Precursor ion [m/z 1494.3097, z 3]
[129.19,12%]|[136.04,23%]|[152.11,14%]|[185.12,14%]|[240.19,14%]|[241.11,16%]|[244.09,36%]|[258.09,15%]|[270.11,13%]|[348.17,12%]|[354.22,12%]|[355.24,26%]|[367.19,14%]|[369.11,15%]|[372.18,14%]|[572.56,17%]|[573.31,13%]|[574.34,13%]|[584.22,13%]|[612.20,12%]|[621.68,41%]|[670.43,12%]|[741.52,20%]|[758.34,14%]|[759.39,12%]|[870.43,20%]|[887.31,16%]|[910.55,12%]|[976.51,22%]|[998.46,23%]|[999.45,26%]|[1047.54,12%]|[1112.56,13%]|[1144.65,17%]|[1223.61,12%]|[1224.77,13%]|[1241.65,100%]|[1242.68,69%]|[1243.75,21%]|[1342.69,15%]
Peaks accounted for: nothing assigned
Best hit: unknown
Observed mass: 4479.907 Da

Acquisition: The sample was prepared from Mus musculus. Instrument: Orbitrap Fusion Lumos. The fragment scans are low resolution (about ±0.5 m/z).